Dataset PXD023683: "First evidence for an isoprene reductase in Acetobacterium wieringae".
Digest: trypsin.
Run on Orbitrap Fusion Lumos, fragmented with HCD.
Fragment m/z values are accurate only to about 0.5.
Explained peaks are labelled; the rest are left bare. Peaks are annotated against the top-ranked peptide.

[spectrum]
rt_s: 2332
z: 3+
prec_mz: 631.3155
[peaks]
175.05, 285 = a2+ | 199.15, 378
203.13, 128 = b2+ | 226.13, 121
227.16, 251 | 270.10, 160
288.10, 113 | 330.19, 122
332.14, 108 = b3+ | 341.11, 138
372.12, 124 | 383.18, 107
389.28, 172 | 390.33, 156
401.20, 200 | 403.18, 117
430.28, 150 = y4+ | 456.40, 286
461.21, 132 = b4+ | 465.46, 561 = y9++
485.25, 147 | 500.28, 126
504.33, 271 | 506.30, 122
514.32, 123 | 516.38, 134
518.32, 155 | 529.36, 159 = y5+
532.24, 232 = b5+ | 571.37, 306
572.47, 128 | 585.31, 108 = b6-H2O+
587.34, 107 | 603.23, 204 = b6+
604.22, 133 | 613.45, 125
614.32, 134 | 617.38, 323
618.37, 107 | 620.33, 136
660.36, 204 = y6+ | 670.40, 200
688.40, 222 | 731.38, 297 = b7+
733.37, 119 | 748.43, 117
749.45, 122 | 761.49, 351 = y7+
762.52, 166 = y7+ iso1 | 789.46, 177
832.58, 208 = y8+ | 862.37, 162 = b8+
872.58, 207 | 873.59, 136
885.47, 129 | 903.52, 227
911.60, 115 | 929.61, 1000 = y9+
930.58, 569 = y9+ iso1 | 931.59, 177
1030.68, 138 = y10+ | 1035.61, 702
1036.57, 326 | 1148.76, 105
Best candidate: AMEEAAQMTPATMVAVLK (99%)
Formula: C80H138N20O26S3 | Theoretical neutral mass: 1890.9253 Da | Measured neutral mass: 1890.925 Da | Order not shown by the fragments: A1-M2, A15-K18